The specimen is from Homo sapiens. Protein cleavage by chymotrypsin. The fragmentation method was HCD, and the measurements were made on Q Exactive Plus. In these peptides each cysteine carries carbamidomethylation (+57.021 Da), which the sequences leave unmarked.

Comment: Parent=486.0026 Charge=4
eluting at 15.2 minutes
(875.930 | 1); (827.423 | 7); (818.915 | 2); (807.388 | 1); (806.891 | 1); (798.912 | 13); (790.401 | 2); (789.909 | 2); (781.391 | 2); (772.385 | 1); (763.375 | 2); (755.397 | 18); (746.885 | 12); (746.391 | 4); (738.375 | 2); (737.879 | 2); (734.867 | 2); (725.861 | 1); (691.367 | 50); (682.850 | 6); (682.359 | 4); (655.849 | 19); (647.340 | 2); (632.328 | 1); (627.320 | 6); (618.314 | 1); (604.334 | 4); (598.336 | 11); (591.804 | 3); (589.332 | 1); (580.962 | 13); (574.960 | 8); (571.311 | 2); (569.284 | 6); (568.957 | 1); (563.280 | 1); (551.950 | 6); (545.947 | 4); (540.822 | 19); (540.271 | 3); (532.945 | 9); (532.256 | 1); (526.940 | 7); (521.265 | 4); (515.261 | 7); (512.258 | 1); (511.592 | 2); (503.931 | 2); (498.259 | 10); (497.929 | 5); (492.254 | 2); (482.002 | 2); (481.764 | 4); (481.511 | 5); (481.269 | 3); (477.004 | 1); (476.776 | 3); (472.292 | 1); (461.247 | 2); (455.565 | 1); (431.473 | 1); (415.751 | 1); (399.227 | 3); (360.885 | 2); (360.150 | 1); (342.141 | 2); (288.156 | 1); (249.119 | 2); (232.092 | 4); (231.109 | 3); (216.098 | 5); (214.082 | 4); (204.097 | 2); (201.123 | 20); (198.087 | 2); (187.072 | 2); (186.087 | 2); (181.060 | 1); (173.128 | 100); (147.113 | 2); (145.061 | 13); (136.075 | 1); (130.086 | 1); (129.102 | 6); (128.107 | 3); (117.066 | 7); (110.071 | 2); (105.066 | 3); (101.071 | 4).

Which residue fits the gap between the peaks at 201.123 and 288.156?
Measured gap 87.033 versus residue mass 87.032: a match to serine (S).

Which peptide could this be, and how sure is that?
SLSGSQADDHIARRTAQK
Probability: 0.99

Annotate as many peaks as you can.
| m/z | ion |
|---|---|
| 173.13 | a2 |
| 691.37 | y12^2+ |
| 201.12 | b2 |
| 540.82 | y9^2+ |
| 655.85 | y11^2+ |
| 755.40 | y13^2+ |
| 798.91 | y14^2+ |
| 145.06 | int(SG) |
| 580.96 | y16^3+ |
| 746.89 | y13-17^2+ |
| 598.34 | y10^2+ |
| 532.95 | y14^3+ |
| 117.07 | int(SG-28) |
| 827.42 | y15^2+ |
| 551.95 | y15^3+ |
| 129.10 | y1-18 |
| 682.85 | y12-17^2+ |
| 216.10 | int(SQ) |
| 214.08 | int(SGS-18) |
| 101.07 | immonium Q |
| 232.09 | int(SGS) |
| 746.39 | y13-18^2+ |
| 682.36 | y12-18^2+ |
| 399.23 | y10^3+ |
| 647.34 | y11-17^2+ |
| 790.40 | y14-17^2+ |
| 198.09 | int(SQ-18) |
| 818.92 | y15-17^2+ |
| 187.07 | int(AD) |
| 461.25 | y12^3+ |
| 503.93 | y13^3+ |
| 147.11 | y1 |
| 110.07 | immonium H |
| 789.91 | y14-18^2+ |
| 360.89 | y9^3+ |
| 288.16 | b3 |
| 472.29 | y8^2+ |
| 130.09 | y1-17 |
| 589.33 | y10-18^2+ |
| 415.75 | y7^2+ |
| 360.15 | int(SGSQ) |